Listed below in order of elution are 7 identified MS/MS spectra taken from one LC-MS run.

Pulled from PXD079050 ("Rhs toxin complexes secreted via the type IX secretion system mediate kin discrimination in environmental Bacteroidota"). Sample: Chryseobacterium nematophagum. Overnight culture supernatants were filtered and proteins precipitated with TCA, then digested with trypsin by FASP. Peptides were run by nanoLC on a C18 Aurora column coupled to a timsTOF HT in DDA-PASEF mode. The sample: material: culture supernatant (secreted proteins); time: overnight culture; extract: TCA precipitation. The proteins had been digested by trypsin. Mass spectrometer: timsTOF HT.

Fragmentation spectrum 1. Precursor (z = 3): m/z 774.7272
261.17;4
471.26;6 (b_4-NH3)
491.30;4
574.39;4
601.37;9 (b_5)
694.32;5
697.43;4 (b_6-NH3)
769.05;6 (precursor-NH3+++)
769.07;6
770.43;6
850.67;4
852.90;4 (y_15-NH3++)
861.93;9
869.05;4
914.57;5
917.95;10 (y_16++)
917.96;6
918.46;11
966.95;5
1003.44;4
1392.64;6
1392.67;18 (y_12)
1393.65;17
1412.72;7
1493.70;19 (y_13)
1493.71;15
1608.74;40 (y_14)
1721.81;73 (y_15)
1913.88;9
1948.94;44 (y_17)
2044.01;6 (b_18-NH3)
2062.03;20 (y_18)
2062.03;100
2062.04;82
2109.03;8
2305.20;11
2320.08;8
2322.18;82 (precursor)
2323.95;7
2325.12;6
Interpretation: FILNLIDTPGHVDFSYEVSR
Posterior probability: 0.90
Not ruled out: none

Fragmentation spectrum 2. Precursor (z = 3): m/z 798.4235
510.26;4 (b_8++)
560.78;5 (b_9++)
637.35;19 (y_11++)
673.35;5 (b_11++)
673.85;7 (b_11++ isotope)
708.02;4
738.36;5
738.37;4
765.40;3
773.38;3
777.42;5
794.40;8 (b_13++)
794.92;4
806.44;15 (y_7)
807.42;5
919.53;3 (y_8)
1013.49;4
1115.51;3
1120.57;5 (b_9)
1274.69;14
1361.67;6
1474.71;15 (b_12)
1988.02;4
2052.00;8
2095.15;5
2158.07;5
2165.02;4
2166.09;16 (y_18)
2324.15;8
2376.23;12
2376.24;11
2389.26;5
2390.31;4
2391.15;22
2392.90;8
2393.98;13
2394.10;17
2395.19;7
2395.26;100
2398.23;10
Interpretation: VKIDDREYTPQEISAM[Oxidation]ILQK
Posterior probability: 0.90
Not ruled out: none

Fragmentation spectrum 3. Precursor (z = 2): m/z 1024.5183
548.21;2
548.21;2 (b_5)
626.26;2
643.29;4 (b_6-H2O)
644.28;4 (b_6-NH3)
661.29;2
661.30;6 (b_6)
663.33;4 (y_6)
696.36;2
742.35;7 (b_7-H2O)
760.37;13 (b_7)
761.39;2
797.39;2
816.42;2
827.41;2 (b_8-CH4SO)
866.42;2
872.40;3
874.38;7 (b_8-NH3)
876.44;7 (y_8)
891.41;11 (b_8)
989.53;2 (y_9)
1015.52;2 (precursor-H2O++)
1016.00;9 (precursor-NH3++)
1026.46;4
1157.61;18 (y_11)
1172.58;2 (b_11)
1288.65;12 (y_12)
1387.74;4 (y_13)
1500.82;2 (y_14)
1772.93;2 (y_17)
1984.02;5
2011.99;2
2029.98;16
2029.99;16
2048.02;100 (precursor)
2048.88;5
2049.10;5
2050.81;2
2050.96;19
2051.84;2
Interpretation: M[Oxidation]QNGTLVMPAINVNDSVTK
Posterior probability: 0.90
Not ruled out: none

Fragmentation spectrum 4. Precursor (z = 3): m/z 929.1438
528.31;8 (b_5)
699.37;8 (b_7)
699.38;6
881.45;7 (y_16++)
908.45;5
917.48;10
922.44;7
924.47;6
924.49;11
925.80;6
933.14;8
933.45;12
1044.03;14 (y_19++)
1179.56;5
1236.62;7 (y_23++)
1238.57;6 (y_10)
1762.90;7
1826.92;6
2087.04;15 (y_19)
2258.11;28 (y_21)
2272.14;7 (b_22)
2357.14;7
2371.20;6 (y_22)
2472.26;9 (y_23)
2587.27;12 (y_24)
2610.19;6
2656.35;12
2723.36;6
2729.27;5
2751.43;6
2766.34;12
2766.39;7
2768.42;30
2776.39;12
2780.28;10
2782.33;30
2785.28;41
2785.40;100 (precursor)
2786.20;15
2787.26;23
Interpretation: VVDTLGNPIDGKGPIAGDLYEM[Oxidation]PLER
Posterior probability: 0.90
Not ruled out: none

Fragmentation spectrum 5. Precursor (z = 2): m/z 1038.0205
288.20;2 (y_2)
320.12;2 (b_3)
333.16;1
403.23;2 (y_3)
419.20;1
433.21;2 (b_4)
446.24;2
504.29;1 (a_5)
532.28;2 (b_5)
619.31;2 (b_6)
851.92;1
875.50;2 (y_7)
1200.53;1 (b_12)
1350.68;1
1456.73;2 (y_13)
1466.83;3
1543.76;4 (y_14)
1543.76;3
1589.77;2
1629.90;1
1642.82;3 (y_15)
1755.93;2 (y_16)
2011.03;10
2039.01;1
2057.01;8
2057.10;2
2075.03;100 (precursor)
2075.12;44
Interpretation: GFDIVSGGTDNHLM[Oxidation]LVDLR
Posterior probability: 0.90
Not ruled out: none

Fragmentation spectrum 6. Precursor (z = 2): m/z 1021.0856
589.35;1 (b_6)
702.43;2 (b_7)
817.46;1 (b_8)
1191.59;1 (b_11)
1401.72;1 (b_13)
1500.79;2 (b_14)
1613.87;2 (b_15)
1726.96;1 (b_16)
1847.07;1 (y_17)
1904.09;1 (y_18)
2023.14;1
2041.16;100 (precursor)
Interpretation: HGPIALIDENMPIVIIAPK
Posterior probability: 0.90
Not ruled out: none

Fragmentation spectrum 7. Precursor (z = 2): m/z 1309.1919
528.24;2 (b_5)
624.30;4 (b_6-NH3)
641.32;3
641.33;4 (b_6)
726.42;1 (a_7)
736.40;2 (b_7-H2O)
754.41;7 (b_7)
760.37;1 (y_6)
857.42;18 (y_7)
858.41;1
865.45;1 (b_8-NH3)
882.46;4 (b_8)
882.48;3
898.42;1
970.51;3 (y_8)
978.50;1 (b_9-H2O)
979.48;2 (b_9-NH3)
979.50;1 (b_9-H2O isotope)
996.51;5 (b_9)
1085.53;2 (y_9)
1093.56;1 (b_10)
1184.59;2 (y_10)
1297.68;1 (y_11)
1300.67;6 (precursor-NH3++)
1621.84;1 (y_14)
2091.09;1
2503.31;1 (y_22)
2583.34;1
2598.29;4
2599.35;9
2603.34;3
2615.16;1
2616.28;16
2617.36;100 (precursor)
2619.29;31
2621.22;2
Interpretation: NLNDALIQNPNLLVDIPC[Carbamidomethyl]NELPK
Posterior probability: 0.99
Not ruled out: none